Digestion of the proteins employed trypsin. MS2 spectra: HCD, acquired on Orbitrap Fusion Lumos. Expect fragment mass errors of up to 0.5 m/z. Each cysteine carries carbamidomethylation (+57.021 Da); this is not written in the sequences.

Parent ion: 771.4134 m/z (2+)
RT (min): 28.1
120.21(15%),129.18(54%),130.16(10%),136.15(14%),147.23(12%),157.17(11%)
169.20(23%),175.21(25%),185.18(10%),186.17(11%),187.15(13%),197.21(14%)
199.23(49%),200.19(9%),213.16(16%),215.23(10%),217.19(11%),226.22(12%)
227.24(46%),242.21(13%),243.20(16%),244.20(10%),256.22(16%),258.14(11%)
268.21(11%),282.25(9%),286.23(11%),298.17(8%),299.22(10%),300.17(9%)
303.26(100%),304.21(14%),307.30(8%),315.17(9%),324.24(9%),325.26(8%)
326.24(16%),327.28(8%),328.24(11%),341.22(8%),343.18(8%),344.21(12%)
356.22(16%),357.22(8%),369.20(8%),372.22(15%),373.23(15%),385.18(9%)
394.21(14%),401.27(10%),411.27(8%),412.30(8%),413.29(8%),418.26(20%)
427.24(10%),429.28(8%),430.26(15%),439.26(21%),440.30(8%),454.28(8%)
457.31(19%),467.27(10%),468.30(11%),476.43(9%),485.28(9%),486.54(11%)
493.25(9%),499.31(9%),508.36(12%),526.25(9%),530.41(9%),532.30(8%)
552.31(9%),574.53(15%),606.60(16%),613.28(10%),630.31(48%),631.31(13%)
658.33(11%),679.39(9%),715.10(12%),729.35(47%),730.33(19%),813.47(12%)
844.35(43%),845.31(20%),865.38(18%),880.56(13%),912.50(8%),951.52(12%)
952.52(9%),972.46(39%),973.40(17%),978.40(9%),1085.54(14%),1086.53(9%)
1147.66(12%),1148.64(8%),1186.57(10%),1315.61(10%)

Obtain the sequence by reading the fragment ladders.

A neutral mass of 1540.812 Da follows from the precursor at m/z 771.4134 with charge 2+.

y ions, from the C-terminus, starting at water plus a proton (19.018):
y1 175.21: +156.19 = R
y2 303.26: +128.05 = K/Q
y3 418.26: +115.00 = D
y5 630.31: +212.05 = a gap that fits D + P, or L/I + V (order open)
y6 729.35: +99.04 = V
y7 844.35: +115.00 = D
y8 972.46: +128.11 = K/Q
y9 1085.54: +113.08 = L/I
y10 1186.57: +101.03 = T
y11 1315.61: +129.04 = E
Remainder from the last y ion to MH+: 226.21 = a gap that fits E + P, or L/I + L/I (order open)

The b ions, taken from the N-terminus, build up from a proton (1.007):
b2 227.24: +226.23 = a gap that fits E + P, or L/I + L/I (order open)
b3 356.22: +128.98 = E
b4 457.31: +101.09 = T
b(n) 813.47: +356.16 = a gap (residues unknown)
b(n) 912.50: +99.03 = V

Result: [226.23 Da]ETL(K/Q)DV[212.05 Da]D(K/Q)R, incomplete where a mass is shown. L is written for L/I.

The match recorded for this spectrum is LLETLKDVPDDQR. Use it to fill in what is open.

Gap 226.23 -> LL (226.168)
Gap 212.05 -> PD (212.080)
The peptide's calculated mass is 1540.810 Da.

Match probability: 99%
What each peak is: [(175.21, "y1 +R"), (303.26, "y2 +Q"), (418.26, "y3 +D"), (630.31, "y5 +PD"), (729.35, "y6 +V"), (844.35, "y7 +D"), (972.46, "y8 +K"), (1085.54, "y9 +L"), (1186.57, "y10 +T"), (1315.61, "y11 +E"), (658.33, "y11^2"), (715.10, "y12^2 +L"), (227.24, "b2 +LL"), (356.22, "b3 +E"), (457.31, "b4 +T"), (813.47, "b7 +LKD"), (912.50, "b8 +V"), (157.17, "y1-H2O"), (613.28, "y5-NH3"), (439.26, "b4-H2O"), (552.31, "b5-H2O"), (199.23, "a2"), (328.24, "a3"), (429.28, "a4"), (440.30, "b4-H2O M+1"), (631.31, "y5 M+1"), (730.33, "y6 M+1"), (845.31, "y7 M+1"), (973.40, "y8 M+1"), (1086.53, "y9 M+1")]